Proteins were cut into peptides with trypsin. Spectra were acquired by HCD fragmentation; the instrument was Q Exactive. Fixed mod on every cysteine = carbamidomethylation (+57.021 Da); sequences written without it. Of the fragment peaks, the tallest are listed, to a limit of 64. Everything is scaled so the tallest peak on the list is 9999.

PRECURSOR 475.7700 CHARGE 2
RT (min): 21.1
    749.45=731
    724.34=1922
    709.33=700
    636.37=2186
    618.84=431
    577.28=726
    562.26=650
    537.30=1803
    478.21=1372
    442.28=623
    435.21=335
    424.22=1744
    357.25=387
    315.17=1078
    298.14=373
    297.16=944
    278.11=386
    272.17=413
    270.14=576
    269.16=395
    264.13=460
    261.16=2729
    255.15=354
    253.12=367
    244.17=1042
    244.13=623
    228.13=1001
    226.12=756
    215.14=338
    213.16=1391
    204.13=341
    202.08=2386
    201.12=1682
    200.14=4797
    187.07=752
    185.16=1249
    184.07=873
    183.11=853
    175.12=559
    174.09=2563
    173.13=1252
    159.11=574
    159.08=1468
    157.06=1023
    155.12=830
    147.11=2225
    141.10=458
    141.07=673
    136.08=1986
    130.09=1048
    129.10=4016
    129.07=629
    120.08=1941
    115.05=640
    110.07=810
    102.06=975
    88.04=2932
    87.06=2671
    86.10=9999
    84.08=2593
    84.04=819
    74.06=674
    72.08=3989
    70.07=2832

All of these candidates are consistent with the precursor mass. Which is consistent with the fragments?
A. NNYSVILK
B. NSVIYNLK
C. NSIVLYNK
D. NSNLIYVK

C; NSIVLYNK. Count of matched b and y ions: 1 for A, 5 for B, 8 for C and 3 for D.

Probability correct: 99%
Fragment assignments: imm. L/I (86.10), y1-H2O (129.10), imm. V (72.08), y2 (261.16), a1 (87.06), imm. K-NH3 (84.08), a2 (174.09), b2 (202.08), y1 (147.11), y5 (636.37), imm. Y (136.08), y4 (537.30), y3 (424.22), internal SI (201.12), internal IV (213.16), internal SI-CO (173.13), internal IV-CO (185.16), b3 (315.17), y1-NH3 (130.09), b3-H2O (297.16), b2-H2O (184.07), internal SI-H2O (183.11), y6 (749.45), y2-NH3 (244.13), internal YN (278.11), b3-NH3 (298.14)